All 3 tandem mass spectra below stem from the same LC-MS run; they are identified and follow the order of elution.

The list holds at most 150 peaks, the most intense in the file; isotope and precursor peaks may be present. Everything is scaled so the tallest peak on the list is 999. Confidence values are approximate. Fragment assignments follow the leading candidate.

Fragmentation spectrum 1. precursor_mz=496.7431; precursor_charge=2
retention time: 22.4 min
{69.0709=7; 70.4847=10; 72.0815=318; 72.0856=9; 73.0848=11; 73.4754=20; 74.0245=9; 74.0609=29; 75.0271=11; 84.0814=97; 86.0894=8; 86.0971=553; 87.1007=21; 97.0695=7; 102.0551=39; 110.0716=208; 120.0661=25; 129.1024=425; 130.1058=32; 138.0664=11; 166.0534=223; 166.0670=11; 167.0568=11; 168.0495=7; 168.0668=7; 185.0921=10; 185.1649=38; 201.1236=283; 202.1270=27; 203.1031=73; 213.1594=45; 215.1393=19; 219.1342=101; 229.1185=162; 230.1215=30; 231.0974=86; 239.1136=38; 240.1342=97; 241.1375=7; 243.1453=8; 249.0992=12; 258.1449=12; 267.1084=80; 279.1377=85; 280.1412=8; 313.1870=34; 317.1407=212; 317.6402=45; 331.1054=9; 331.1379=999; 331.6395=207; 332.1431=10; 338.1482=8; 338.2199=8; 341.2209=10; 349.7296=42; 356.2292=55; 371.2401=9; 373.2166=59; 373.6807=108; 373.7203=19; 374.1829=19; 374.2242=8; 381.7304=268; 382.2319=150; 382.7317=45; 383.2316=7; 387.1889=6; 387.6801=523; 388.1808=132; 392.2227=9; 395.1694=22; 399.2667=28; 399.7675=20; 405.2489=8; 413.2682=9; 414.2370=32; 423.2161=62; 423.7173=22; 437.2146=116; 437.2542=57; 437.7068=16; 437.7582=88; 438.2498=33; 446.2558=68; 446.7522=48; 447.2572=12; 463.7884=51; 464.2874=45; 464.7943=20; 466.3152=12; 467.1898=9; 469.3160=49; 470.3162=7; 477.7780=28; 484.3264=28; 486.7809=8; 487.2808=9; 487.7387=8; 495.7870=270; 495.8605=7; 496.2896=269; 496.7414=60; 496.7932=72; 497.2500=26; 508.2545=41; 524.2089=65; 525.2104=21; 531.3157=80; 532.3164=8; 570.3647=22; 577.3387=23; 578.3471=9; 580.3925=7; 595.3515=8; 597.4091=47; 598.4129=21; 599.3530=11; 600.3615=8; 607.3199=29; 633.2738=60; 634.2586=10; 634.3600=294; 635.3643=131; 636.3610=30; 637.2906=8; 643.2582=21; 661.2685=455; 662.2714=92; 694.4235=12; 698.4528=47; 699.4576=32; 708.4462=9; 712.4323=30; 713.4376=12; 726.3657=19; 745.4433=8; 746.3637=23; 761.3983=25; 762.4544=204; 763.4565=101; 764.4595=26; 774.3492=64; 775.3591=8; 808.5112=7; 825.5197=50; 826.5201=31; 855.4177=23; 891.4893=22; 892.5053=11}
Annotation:
- imm. V, 72.08
- imm. V isotope, 73.08
- imm. T, 74.06
- imm. L/I, 86.10
- imm. L/I isotope, 87.10
- y1-H2O+, 102.06
- imm. H, 110.07
- y1+, 120.07
- IV-CO internal, 185.16
- y2-H2O+, 201.12
- y2-H2O+ isotope, 202.13
- IV internal, 213.16
- y2+, 219.13
- a2+, 239.11
- b2-H2O+, 249.10
- b2+, 267.11
- b6++, 331.14
- b6++ isotope, 331.64
- b6++ 2nd isotope, 332.14
- b3+, 338.15
- b7++, 387.68
- b7++ isotope, 388.18
- AEGH internal, 395.17
- b8++, 437.21
- b4+, 467.19
- precursor-H2O++, 487.74
- precursor++, 496.74
- b5+, 524.21
- b5+ isotope, 525.21
- a6+, 633.27
- b6-H2O+, 643.26
- b6+, 661.27
- b6+ isotope, 662.27
- b7+, 774.35
- b7+ isotope, 775.36
- y8+, 855.42
Suggested sequence: HEAEGHIVT (0.99)
Share of listed intensity explained: 46% | Cleavages seen: 8 of 8 | Residues whose order the peaks leave open: none

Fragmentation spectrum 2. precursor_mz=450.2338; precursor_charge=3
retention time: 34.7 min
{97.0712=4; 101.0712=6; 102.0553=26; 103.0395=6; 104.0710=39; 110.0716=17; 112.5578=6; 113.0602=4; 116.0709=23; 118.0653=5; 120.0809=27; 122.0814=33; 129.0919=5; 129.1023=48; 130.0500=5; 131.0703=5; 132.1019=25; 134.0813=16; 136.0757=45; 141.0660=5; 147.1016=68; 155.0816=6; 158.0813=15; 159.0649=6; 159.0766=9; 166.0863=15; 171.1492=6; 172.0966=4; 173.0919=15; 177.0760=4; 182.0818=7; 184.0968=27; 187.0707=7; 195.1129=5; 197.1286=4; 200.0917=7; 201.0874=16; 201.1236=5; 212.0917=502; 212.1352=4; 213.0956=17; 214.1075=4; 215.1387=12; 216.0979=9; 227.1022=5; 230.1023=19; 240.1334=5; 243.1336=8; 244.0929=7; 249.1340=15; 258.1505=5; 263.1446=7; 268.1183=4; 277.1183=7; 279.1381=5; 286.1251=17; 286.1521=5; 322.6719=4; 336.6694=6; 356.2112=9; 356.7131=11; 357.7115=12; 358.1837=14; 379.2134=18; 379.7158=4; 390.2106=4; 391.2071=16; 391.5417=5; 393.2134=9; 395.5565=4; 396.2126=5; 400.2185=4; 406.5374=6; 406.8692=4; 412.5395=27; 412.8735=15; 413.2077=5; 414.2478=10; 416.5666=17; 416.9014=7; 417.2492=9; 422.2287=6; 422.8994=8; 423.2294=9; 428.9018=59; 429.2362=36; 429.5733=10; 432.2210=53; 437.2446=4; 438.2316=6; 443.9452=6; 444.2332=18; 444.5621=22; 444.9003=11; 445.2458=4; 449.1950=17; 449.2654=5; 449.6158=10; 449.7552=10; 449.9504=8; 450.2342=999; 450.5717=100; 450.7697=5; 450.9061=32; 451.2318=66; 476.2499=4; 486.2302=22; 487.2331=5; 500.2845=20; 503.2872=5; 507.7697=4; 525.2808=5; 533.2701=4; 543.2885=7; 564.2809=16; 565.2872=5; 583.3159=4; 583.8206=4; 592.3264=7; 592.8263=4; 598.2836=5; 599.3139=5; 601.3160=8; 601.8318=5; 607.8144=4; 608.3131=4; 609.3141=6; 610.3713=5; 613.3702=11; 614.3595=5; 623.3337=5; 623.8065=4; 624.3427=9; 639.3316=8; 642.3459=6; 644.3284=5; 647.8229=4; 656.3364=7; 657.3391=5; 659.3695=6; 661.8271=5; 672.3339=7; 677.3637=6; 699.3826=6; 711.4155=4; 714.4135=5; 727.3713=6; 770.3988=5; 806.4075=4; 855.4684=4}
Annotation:
- imm. E, 102.06
- y1+, 132.10
- b4-H2O++, 263.14
- b2+, 286.15
- b5++, 336.67
- b6++, 393.21
- y3-NH3+, 400.22
- b3+, 414.25
- y3+, 417.25
- precursor-CH4SO+++, 428.90
- precursor-CH4SO+++ isotope, 429.24
- precursor-CH4SO+++ 2nd isotope, 429.57
- precursor-H2O+++, 444.23
- precursor-NH3+++, 444.56
- precursor-NH3+++ isotope, 444.90
- precursor+++, 450.23
- precursor+++ isotope, 450.57
- precursor+++ 2nd isotope, 450.91
- y4-CH4SO+, 500.28
- b4-H2O+, 525.28
- b4+, 543.29
- y4+, 564.28
- y4+ isotope, 565.29
- y5-CH4SO+, 613.37
- b5+, 672.33
- y5+, 677.36
- y6+, 806.41
Suggested sequence: REKEELM[Oxidation]ERL (0.90)
Share of listed intensity explained: 45% | Cleavages seen: 7 of 9 | Residues whose order the peaks leave open: R1-E2, E8-R9

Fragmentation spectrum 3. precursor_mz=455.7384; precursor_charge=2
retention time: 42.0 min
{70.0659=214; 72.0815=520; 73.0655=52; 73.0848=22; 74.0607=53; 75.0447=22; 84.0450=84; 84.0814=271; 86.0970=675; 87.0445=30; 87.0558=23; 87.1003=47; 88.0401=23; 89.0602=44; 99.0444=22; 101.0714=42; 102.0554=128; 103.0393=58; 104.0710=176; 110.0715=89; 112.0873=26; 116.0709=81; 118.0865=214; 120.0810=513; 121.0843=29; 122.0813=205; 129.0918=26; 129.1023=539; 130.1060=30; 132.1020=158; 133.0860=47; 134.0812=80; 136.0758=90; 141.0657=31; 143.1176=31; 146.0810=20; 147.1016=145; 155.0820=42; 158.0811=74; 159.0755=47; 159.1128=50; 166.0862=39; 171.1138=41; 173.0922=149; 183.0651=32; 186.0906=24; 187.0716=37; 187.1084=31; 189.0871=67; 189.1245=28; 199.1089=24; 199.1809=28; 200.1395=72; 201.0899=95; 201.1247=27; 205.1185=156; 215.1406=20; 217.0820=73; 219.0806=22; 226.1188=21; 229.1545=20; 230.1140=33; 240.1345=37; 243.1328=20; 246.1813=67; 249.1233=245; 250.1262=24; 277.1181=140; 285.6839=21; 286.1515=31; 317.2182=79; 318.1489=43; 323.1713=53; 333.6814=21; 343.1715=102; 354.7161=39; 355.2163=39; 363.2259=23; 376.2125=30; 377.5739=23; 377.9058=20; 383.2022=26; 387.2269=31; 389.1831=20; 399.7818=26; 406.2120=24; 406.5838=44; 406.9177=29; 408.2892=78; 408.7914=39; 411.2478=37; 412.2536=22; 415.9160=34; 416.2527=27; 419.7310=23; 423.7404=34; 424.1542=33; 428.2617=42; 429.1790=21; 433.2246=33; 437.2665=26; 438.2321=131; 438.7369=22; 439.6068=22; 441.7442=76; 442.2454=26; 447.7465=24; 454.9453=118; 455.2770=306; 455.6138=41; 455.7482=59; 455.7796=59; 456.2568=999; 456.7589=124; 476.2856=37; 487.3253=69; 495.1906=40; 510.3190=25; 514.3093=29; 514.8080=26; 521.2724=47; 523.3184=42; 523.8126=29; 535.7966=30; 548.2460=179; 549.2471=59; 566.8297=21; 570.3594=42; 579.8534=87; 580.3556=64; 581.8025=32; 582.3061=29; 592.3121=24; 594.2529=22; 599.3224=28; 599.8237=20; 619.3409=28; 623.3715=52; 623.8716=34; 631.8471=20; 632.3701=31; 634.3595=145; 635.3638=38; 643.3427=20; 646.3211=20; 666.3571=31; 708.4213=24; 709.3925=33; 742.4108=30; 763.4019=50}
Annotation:
- imm. V, 72.08
- imm. V isotope, 73.08
- imm. E-H2O, 84.05
- imm. K-NH3, 84.08
- imm. E, 102.06
- y1+, 118.09
- imm. F, 120.08
- imm. F isotope, 121.08
- y2-NH3+, 229.15
- y2+, 246.18
- a2+, 249.12
- a2+ isotope, 250.13
- b2+, 277.12
- y3+, 317.22
- M[Oxidation]AV internal, 318.15
- M[Oxidation]AVA internal, 389.18
- precursor-CH4SO++, 423.74
- b3+, 424.15
- y5+, 487.33
- b4+, 495.19
- y6-CH4SO+, 570.36
- y6+, 634.36
- y6+ isotope, 635.36
- y7+, 763.40
Suggested sequence: FEM[Oxidation]AVAKV (0.99)
Share of listed intensity explained: 25% | Cleavages seen: 7 of 7 | Residues whose order the peaks leave open: none

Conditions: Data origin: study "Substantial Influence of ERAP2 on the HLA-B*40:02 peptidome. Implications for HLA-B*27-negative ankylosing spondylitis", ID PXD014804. The sample derives from Homo sapiens. Sample details: strain: HMy2.C1R transfected with HLA-B*40:02; material: B lymphoblastoid cells; extract: HLA class I-bound peptides (W6/32 immunoaffinity, acid elution). The peptides went into the measurement without being digested by a protease. Acquisition: HCD on Q Exactive.